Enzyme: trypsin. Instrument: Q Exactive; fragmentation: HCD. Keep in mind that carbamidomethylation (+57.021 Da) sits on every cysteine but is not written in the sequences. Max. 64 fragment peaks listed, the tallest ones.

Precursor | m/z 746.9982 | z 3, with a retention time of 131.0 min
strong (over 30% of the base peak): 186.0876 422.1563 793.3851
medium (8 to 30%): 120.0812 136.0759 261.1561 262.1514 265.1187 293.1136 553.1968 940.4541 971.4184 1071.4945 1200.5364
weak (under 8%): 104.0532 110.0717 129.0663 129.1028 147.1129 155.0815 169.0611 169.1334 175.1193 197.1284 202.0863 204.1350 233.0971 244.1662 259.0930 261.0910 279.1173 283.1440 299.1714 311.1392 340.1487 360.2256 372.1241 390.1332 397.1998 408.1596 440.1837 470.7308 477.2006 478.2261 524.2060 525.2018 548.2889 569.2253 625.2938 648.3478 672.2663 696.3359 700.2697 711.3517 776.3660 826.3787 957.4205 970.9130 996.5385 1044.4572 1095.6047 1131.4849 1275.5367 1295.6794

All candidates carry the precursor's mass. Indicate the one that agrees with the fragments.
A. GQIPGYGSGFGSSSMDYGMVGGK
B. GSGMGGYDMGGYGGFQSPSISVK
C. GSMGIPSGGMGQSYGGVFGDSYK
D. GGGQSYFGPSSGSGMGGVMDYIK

Selected: A, GQIPGYGSGFGSSSMDYGMVGGK.

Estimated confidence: confident
Fragment assignments: 147.1129 (y1); 204.1350 (y2); 261.1561 (y3); 360.2256 (y4); 548.2889 (y6); 711.3517 (y7); 826.3787 (y8); 957.4205 (y9); 1044.4572 (y10); 1131.4849 (y11); 1275.5367 (y13); 970.9130 (y20++); 186.0876 (b2); 299.1714 (b3); 129.1028 (y1-H2O); 169.0611 (b2-NH3); 104.0532 (immonium M); 120.0812 (immonium F); 136.0759 (immonium Y); 971.4184 (y20++ M+1)